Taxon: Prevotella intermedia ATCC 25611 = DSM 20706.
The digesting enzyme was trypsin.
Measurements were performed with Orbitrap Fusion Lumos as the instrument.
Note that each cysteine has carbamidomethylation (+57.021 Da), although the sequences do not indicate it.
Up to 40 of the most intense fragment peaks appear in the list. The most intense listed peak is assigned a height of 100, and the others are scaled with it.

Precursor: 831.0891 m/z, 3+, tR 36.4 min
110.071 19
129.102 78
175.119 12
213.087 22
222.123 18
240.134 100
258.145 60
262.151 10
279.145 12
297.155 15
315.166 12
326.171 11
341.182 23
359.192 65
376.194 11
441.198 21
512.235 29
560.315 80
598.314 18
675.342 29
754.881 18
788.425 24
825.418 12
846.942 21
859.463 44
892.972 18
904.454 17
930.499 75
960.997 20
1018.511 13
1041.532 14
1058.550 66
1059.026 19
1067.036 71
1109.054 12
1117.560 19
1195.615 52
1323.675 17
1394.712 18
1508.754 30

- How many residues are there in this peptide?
  It contains 23 residues.

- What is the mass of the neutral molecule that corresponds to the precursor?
  Result 2490.245 Da; calc: (m/z − 1.00728) × 3.

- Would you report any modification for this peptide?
  No modification to report.

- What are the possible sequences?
  EKTPDLDAINAQHQAALDALNSR - 99%

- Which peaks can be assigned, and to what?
  175.119 is y1; 262.151 is y2; 376.194 is y3; 560.315 is y5; 675.342 is y6; 788.425 is y7; 859.463 is y8; 930.499 is y9; 1058.550 is y10; 1195.615 is y11; 598.314 is y11²⁺; 1323.675 is y12; 1394.712 is y13; 1508.754 is y14; 754.881 is y14²⁺; 846.942 is y16²⁺; 904.454 is y17²⁺; 960.997 is y18²⁺; 1018.511 is y19²⁺; 1067.036 is y20²⁺; 1117.560 is y21²⁺; 258.145 is b2; 359.192 is b3; 1041.532 is y10-NH3; 1109.054 is y21-NH3²⁺; 240.134 is b2-H2O; 341.182 is b3-H2O; 825.418 is prec-NH3³⁺; 213.087 is int PD; 297.155 is int LNS-H2O; 315.166 is int LNS; 326.171 is int PDL; 441.198 is int PDLD; 512.235 is int PDLDA; 110.071 is imm H